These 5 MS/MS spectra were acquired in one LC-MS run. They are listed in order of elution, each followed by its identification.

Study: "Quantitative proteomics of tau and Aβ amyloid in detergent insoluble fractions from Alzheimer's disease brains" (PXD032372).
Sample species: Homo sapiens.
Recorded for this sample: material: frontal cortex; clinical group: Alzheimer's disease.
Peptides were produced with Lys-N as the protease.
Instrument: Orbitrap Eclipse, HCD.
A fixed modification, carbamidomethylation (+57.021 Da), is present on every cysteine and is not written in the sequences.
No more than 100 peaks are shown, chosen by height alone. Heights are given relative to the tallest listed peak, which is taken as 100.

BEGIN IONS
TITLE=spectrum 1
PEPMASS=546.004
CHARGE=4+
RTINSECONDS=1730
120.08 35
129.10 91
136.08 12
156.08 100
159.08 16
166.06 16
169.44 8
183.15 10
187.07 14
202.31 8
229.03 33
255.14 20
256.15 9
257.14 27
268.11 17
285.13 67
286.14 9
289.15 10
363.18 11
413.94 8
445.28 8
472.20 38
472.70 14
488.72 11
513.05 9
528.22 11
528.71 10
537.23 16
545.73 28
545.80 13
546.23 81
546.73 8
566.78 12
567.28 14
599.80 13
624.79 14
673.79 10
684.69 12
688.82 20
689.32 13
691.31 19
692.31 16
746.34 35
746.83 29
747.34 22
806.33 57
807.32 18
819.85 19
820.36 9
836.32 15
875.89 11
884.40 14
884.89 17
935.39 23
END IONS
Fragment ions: 120.08 -> imm(F); 289.15 -> y4++; 566.78 -> y9++; 567.28 -> y9++ 13C; 688.82 -> y11++; 689.32 -> y11++ 13C; 692.31 -> y5; 746.34 -> y12++; 819.85 -> y13++; 875.89 -> y14-NH3++; 884.40 -> y14++
Match: KVGEEFDEDNRGLDNRKC (highly likely)
Chemical formula: C88H141N29O34S
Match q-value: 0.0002
Protein: Retinoid-binding protein 7 (RBP7, Q96R05)
Neutral mass: 2179.987 Da

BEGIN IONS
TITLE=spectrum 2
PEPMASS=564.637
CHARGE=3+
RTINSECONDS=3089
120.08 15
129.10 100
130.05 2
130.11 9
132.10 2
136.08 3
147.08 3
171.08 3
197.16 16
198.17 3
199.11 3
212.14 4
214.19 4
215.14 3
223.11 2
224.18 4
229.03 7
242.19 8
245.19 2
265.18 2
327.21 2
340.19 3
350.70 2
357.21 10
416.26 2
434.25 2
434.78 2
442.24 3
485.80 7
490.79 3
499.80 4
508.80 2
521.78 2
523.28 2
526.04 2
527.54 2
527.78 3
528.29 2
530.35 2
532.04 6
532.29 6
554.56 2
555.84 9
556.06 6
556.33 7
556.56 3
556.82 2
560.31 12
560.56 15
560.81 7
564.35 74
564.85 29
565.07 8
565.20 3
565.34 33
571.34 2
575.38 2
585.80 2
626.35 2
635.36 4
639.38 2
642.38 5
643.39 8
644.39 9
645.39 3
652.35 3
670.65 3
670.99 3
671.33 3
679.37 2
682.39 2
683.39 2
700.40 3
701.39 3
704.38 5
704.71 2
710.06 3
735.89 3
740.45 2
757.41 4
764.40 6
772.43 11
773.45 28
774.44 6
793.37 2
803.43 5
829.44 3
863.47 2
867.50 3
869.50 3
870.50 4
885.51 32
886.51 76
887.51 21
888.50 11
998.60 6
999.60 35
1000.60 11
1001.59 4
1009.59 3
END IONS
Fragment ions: 129.10 -> b2++; 327.21 -> b3-NH3; 635.36 -> y5; 700.40 -> y6-CH4SO; 701.39 -> b6; 764.40 -> y6; 829.44 -> b7; 863.47 -> y7
Match: KKSLEDQVEM[Oxidation]LRTV (highly likely)
Chemical formula: C71H126N20O25S
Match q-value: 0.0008
Protein: Glucosidase 2 subunit beta (PRKCSH, P14314)
Neutral mass: 1690.889 Da
Probable second peptide in the scan: KILENLRLQ (2+), giving 147.08 -> y1; 242.19 -> b2; 416.26 -> y3; 643.39 -> y5; 772.43 -> y6; 998.60 -> y8

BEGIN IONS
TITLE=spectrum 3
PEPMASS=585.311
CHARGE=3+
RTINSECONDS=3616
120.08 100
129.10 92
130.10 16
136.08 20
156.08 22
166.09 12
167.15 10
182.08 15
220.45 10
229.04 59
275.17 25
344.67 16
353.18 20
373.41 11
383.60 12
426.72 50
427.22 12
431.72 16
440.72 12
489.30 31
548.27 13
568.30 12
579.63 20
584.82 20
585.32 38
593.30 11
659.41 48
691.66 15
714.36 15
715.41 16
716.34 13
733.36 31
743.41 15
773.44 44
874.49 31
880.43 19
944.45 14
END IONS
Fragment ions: 120.08 -> imm(F); 129.10 -> y1-H2O; 130.10 -> y1-H2O 13C; 275.17 -> y3; 431.72 -> b7-H2O++; 440.72 -> b7++; 489.30 -> y5; 548.27 -> b9++; 579.63 -> precursor-NH3+++; 659.41 -> y7; 716.34 -> b6-NH3; 733.36 -> b6; 773.44 -> y8; 874.49 -> y9; 880.43 -> b7
Match: KDREGFFTNGLTLGAK (highly likely)
Chemical formula: C78H124N22O24
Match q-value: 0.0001
Protein: Profilin-2 (PFN2, P35080)
Neutral mass: 1752.911 Da

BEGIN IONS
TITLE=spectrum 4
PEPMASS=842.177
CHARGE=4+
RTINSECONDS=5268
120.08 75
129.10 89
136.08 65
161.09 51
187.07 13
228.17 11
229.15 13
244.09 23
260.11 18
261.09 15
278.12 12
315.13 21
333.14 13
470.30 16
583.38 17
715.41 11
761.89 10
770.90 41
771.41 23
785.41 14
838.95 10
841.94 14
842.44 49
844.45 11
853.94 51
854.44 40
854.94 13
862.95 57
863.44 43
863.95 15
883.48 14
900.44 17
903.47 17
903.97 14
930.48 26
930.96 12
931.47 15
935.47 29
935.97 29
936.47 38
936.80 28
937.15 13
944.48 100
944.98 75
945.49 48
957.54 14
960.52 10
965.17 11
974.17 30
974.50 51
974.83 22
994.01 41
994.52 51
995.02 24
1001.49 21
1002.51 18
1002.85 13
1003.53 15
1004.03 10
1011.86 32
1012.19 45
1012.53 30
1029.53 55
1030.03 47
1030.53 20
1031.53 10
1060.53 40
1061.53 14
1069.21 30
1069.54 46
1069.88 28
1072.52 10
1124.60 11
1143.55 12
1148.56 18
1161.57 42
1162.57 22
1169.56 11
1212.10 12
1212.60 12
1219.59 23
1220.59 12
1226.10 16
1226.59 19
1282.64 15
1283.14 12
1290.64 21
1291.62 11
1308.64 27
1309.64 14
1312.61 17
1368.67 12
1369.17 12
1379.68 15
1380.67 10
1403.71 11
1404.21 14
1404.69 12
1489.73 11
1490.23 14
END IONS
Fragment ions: 120.08 -> imm(F); 136.08 -> imm(Y); 161.09 -> y2; 187.07 -> internal-DA; 228.17 -> b2; 244.09 -> internal-DQ; 315.13 -> y4-H2O; 333.14 -> y4; 470.30 -> b4; 583.38 -> b5; 715.41 -> y7; 761.89 -> b14-H2O++; 770.90 -> b14++; 771.41 -> b14++ 13C; 844.45 -> y8; 853.94 -> b16-H2O++; 854.44 -> b16-H2O++ 13C; 854.94 -> b16-H2O++ 13C2; 862.95 -> b16++; 863.44 -> b16++ 13C; 863.95 -> b16++ 13C2; 883.48 -> b8; 935.47 -> b17-H2O++; 935.97 -> b17-H2O++ 13C; 936.47 -> b25+++; 936.80 -> b25+++ 13C; 944.48 -> b17++; 944.98 -> b17++ 13C; 945.49 -> b17++ 13C2; 974.17 -> b26+++; 974.50 -> b26+++ 13C; 974.83 -> b26+++ 13C2; 994.01 -> b18++; 994.52 -> b18++ 13C; 995.02 -> b18++ 13C2; 1011.86 -> b27+++; 1012.19 -> b27+++ 13C; 1012.53 -> b27+++ 13C2; 1029.53 -> b19++; 1030.03 -> b19++ 13C; 1030.53 -> b19++ 13C2; 1060.53 -> y10; 1061.53 -> y10 13C; 1069.21 -> b29+++; 1069.54 -> b29+++ 13C; 1069.88 -> b29+++ 13C2; 1143.55 -> y11-H2O; 1161.57 -> y11; 1162.57 -> y11 13C; 1169.56 -> y22-NH3++; 1290.64 -> y12-H2O; 1291.62 -> y12-NH3; 1308.64 -> y12; 1309.64 -> y12 13C; 1379.68 -> y13; 1380.67 -> y13 13C
Match: KVEIIANDQGNRTTPSYVAFTDTERLIGDAA (almost certain)
Chemical formula: C145H233N41O51
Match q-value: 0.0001
Neutral mass: 3364.679 Da

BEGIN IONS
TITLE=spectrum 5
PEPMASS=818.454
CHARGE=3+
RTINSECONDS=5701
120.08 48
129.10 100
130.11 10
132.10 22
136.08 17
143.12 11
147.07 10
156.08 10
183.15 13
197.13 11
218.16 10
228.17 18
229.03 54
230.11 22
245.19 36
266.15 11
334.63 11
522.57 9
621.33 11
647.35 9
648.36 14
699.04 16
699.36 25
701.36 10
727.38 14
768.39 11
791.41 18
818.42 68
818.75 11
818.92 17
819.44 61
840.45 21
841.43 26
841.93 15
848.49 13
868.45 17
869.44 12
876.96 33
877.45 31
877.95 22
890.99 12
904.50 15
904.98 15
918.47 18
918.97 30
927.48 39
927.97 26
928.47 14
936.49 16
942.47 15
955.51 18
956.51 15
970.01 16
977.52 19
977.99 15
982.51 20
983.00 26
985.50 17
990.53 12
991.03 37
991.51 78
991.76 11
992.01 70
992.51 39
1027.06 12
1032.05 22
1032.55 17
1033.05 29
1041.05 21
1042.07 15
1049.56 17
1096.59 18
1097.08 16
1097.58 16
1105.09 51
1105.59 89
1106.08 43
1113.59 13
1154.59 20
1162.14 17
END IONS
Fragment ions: 120.08 -> imm(F); 132.10 -> y1; 228.17 -> b2; 245.19 -> y2; 266.15 -> internal-PPA; 621.33 -> internal-PPAINQ; 648.36 -> b12++; 840.45 -> b15++; 848.49 -> b8; 904.50 -> b16++; 990.53 -> b18++; 1032.05 -> b19-H2O++; 1032.55 -> b19-H2O++ 13C; 1033.05 -> b19-H2O++ 13C2; 1041.05 -> b19++; 1096.59 -> b20-NH3++; 1105.09 -> b20++; 1105.59 -> b20++ 13C; 1113.59 -> y20++
Match: KVPPAINQFTQALDRQTATQLL (highly likely)
Chemical formula: C109H181N31O33
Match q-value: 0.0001
Protein: Large ribosomal subunit protein eL8 (RPL7A, P62424)
Neutral mass: 2452.340 Da